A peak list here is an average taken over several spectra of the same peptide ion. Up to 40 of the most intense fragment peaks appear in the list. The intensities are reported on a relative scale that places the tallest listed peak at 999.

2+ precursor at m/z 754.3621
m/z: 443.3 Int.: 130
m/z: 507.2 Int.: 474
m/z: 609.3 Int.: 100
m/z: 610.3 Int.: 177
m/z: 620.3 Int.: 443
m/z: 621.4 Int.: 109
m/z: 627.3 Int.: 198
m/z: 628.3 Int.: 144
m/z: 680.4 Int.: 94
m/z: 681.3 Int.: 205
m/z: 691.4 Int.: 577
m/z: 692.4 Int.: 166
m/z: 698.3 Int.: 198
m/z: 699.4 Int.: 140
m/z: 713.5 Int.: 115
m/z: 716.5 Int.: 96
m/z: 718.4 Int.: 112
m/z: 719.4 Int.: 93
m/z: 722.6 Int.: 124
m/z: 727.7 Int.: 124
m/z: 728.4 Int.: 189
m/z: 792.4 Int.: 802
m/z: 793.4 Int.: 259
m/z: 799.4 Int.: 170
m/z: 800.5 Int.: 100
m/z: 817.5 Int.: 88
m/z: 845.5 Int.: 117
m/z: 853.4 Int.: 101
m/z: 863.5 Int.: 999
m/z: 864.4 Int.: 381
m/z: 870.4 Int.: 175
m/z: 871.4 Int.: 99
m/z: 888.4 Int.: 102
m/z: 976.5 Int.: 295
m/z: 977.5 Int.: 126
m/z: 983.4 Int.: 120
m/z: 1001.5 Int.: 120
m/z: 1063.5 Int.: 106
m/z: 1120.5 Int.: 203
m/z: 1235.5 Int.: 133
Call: NGTDGSLATAINAM(+15.99)R
Certainty: 0.99
Next best: none in contention
Mods: oxidation on M14 | Calculated mass: 1506.7097 Da | Intensity explained: 75% | Protein match: Phospho-2-dehydro-3-deoxyheptonate aldolase, Tyr-sensitive (aroF, P00888) | Location: 188-202 | Protein's organism: Escherichia coli | Order not shown by the fragments: N1-T3, N12-R15
What each peak is: 507.2 y4; 620.3 y5; 691.4 y6; 792.4 y7; 863.5 y8; 976.5 y9; 1063.5 y10; 1120.5 y11; 1235.5 y12; 817.5 b9; 888.4 b10; 1001.5 b11; 627.3 b7-H2O; 698.3 b8-H2O; 799.4 b9-H2O; 870.4 b10-H2O; 983.4 b11-H2O; 621.4 y5+i; 692.4 y6+i; 793.4 y7+i; 800.5 b9-H2O+i; 864.4 y8+i; 977.5 y9+i

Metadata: The sample analysed here came from Escherichia coli. How were the ions fragmented? By CID. Fragment masses are of low resolution, good to about 0.5 m/z.